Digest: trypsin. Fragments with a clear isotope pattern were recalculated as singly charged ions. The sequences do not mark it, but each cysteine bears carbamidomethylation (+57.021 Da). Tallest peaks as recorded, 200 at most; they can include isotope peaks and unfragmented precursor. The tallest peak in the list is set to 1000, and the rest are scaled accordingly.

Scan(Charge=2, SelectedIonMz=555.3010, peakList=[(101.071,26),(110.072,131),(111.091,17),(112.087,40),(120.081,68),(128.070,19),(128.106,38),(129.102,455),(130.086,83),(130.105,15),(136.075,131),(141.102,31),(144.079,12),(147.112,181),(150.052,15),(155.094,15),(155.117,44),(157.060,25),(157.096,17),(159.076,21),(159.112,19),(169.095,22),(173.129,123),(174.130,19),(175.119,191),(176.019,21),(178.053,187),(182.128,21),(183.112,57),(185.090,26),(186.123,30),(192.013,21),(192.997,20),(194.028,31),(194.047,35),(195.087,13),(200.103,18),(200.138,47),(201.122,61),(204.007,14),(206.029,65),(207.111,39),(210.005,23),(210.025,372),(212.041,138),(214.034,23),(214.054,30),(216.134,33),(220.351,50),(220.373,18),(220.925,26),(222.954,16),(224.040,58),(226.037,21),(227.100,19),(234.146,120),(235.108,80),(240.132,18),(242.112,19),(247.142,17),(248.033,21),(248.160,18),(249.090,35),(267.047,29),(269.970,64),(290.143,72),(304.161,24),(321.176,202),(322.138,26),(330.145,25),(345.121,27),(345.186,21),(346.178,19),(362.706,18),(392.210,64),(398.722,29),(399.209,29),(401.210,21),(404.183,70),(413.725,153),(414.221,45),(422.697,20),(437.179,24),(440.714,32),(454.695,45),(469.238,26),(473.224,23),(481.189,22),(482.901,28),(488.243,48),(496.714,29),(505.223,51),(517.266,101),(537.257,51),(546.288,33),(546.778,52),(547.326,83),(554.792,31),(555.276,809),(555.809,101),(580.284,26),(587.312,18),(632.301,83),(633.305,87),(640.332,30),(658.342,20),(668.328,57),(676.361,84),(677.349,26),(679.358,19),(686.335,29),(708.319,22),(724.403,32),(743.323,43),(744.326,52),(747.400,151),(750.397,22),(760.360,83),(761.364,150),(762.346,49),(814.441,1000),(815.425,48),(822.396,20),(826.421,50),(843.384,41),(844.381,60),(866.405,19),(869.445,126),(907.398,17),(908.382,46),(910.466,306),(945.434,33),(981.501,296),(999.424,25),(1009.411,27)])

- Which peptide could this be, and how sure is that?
  - KAYAEGTTLR, almost certain

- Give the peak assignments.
  y1 175.119
y5 547.326
y6 676.361
y7 747.400
y8 910.466
y9 981.501
b2 200.138
b8 822.396
y6-18 658.342
b2-18 182.128
b2-17 183.112
b3-18 345.186
b3-17 346.178
p-18^2+ 546.288
p-17^2+ 546.778
R-17 immonium 112.087
Y immonium 136.075

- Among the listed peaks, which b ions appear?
  b2 and b8.

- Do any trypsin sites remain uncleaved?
  Uncut after K1; total 1.